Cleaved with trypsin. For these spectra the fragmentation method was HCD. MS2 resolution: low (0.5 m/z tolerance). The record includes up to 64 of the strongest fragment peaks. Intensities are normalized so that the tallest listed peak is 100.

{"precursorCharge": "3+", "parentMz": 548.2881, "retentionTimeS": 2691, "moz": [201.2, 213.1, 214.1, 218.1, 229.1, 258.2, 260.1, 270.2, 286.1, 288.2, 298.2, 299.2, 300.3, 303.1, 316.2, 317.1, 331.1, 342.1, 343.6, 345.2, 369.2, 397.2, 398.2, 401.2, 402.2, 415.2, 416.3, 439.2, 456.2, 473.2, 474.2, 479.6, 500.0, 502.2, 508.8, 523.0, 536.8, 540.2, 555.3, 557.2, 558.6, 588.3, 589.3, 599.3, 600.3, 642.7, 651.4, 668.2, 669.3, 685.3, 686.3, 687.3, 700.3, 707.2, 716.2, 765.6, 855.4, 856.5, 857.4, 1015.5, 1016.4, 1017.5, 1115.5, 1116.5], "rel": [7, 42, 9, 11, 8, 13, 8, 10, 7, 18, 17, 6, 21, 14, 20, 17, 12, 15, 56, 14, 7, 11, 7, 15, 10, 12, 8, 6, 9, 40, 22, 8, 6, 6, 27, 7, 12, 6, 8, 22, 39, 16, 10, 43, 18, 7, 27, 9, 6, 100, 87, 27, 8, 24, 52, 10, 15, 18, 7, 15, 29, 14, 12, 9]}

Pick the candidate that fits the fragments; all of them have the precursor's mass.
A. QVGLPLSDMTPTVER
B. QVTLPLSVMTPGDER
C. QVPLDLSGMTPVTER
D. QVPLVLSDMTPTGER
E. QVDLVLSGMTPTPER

E

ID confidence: 0.99
Interpreted peaks: y3++ = 201.2; y2-H2O+ = 286.1; y5++ = 300.3; b7-H2O++ = 369.2; y3+ = 401.2; b4-NH3+ = 439.2; b4+ = 456.2; y4+ = 502.2; b10++ = 523.0; b5+ = 555.3; y5+ = 599.3; y5+ isotope = 600.3; b6+ = 668.2; y6+ = 700.3